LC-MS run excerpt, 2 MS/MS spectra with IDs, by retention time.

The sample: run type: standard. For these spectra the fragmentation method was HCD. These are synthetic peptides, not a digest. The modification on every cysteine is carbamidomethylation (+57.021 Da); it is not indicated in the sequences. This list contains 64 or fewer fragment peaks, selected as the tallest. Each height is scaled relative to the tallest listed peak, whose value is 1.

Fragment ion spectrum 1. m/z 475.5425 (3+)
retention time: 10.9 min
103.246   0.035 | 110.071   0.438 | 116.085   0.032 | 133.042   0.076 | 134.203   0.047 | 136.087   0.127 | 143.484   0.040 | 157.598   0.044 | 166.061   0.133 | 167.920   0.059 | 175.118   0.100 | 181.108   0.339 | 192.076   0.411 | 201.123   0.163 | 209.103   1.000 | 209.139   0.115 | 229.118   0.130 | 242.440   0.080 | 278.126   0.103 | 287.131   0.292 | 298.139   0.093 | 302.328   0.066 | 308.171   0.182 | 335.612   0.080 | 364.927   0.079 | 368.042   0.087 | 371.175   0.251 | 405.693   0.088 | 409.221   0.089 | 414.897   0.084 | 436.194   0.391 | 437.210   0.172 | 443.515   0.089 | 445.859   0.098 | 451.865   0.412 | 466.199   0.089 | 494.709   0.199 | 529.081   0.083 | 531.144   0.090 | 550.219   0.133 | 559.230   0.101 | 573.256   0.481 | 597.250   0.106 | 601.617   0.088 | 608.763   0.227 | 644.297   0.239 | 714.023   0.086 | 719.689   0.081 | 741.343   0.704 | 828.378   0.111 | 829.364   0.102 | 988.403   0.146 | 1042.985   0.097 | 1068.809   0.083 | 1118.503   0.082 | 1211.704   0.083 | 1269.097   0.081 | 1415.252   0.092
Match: AHVECSPAHTCR
Assignment confidence: 99%
Competing matches: none found
Modifications: only the fixed ones | Formula: C56H89N21O19S2 | Intensity explained: 69% | Neutral mass: 1423.606 Da
Identified fragments:
110.071  imm(H)
133.042  imm(C(cam))
175.118  y1
181.108  a2
201.123  internal-VE-CO
209.103  b2
229.118  internal-VE
278.126  y4-H2O²⁺
287.131  y4²⁺
308.171  b3
371.175  y6²⁺
405.693  y7-H2O²⁺
409.221  a4
436.194  y3
437.210  b4
451.865  y11³⁺
494.709  y8²⁺
550.219  y9-H2O²⁺
559.230  y9²⁺
573.256  y4
597.250  b5
608.763  y10²⁺
644.297  y5
741.343  y6
828.378  y7
988.403  y8

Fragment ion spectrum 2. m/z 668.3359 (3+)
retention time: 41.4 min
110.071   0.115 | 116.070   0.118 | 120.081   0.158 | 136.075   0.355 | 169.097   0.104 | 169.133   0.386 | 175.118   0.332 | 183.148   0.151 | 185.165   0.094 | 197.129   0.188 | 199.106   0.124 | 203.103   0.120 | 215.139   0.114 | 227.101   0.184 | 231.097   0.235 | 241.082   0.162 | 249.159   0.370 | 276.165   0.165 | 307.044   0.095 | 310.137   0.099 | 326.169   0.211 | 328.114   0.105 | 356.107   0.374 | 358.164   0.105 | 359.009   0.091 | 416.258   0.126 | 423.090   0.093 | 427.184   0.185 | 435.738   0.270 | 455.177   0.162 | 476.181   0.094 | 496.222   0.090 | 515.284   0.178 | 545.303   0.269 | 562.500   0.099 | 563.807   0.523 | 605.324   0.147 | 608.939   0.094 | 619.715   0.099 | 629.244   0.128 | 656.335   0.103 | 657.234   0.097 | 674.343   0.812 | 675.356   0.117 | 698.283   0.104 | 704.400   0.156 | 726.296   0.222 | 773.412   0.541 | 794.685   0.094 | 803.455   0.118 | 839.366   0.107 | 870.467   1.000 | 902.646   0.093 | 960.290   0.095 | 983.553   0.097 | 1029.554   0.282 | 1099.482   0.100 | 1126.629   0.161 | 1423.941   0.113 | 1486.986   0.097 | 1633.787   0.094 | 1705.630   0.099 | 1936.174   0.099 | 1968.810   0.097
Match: YIPTEDVSDLPVEEQLR
Assignment confidence: 90%
Competing matches: none found
Modifications: none | Formula: C88H139N21O32 | Intensity explained: 37% | Neutral mass: 2001.986 Da
Identified fragments:
136.075  imm(Y)
175.118  y1
249.159  a2
326.169  internal-DLP
416.258  y3
435.738  y7²⁺
545.303  y4
656.335  y5-H2O
674.343  y5
773.412  y6
870.467  y7
983.553  y8